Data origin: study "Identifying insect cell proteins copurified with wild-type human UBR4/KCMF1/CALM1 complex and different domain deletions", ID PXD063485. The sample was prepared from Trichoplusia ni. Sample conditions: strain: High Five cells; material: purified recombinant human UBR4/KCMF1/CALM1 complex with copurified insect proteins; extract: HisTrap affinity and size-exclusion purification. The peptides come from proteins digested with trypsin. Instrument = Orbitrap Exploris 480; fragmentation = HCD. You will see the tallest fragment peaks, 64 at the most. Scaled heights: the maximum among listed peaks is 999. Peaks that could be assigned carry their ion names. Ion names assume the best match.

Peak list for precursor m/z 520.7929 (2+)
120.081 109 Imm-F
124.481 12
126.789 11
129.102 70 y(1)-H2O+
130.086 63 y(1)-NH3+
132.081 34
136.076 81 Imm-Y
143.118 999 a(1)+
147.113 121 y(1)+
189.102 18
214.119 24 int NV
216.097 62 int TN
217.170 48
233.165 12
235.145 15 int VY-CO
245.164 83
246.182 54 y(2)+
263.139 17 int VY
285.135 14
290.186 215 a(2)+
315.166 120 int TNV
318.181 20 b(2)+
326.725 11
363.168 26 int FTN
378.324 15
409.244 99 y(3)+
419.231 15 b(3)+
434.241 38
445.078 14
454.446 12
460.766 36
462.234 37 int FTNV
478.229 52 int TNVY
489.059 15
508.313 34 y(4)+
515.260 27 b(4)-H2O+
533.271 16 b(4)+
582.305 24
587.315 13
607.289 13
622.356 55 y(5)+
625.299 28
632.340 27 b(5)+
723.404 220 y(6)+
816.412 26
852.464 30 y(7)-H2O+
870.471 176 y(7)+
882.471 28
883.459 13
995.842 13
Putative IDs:
1. [+57.0215]-LFTNVYVK: 90%
Mods: carbamidomethylation on the N-terminus; Chemical formula: C50H77N11O13; Calculated mass: 1039.5702 Da; Share of listed intensity explained: 84%; Bonds covered: 7 of 7; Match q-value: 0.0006; Source protein: Polyadenylate-binding protein (LOC113496349, A0A7E5VT50); Protein's organism: Trichoplusia ni; Measured neutral mass: 1039.571 Da